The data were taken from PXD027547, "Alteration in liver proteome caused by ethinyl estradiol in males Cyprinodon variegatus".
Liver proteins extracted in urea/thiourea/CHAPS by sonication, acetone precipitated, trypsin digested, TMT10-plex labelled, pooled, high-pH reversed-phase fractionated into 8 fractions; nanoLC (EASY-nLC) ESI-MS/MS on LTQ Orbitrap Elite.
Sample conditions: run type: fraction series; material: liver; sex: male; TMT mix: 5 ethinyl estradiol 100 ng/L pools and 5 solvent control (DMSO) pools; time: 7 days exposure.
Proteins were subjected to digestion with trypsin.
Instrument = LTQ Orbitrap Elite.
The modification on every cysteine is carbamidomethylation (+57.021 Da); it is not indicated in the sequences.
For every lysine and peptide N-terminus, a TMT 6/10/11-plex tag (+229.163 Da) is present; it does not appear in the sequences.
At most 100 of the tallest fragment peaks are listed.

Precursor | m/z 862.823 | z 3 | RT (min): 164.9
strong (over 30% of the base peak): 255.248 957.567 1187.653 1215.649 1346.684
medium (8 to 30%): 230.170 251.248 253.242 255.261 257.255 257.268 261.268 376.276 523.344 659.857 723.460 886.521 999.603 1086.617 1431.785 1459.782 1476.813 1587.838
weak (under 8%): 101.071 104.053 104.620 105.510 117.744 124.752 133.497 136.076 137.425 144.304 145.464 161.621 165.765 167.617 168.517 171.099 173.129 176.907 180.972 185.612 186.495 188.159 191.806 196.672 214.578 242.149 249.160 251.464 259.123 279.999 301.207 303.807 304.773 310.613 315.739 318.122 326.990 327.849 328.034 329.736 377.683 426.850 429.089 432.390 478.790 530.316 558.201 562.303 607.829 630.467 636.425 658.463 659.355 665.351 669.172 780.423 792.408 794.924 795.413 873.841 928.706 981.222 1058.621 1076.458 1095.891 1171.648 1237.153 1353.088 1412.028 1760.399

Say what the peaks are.
1215.649 is b7; 1346.684 is b8; 957.567 is b5; 1459.782 is b9; 1086.617 is b6; 523.344 is y2; 230.170 is cleaved tag; 1587.838 is b10; 723.460 is y4; 886.521 is y5; 376.276 is y1; 1431.785 is a9; 999.603 is y6; 636.425 is y3; 658.463 is b2; 136.076 is immonium Y; 301.207 is b1; 242.149 is int. LQ; 1058.621 is a6; 329.736 is b2++; 101.071 is immonium Q; 630.467 is a2; 558.201 is int. PSDEE; 104.053 is immonium M

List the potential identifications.
AKPSDEEMLQLYSLFK
Certainty: 0.99